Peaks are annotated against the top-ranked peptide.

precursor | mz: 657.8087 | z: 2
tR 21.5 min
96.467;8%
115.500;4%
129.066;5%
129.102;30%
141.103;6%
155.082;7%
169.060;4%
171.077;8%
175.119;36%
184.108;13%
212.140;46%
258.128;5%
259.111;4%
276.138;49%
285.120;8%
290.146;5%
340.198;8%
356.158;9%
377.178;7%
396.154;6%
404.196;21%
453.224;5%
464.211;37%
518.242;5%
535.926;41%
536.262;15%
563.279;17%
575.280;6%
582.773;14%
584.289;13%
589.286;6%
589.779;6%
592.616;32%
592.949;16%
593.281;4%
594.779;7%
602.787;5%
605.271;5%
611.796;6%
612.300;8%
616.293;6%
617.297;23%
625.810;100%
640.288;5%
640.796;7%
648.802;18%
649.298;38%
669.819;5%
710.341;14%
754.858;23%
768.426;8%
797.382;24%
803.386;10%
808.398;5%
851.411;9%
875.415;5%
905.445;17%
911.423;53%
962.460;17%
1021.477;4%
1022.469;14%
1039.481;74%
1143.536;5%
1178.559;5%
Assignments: 175.12 = y1 +R | 290.15 = y2 +D | 377.18 = y3 +S | 464.21 = y4 +S | 563.28 = y5 +V | 710.34 = y6 +F | 797.38 = y7 +S | 911.42 = y8 +N | 1039.48 = y9 +Q | 584.29 = y10^2 +K | 276.14 = b2 +M[+15.9949]K | 404.20 = b3 +Q | 518.24 = b4 +N | 605.27 = b5 +S | 851.41 = b7 +FV | 1021.48 = y9-18 | 212.14 = b2-64 | 258.13 = b2-18 | 259.11 = b2-17 | 340.20 = b3-64 | 625.81 = p-64^2 | 648.80 = p-18^2 | 649.30 = p-17^2
Interpretation: M[+15.9949]KQNSFVSSDR
Certainty: 0.99
Molecular formula: C53H87N17O20S
Precursor error: -0.4 ppm
Intensity explained: 58%
Bond coverage: 10 of 10
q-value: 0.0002
Observed mass: 1313.603 Da
Residues the ladder does not order: none

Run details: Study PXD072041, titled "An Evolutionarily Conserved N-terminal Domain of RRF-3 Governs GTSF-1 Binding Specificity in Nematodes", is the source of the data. Species listed for the study: Caenorhabditis briggsae and Pristionchus pacificus. Sample details: material: whole animals (gravid adults); genotype: wild type; treatment: IgG control (rabbit IgG); time: adult; extract: immunoprecipitation. Digest: trypsin. Instrument: Q Exactive Plus; fragmentation: HCD.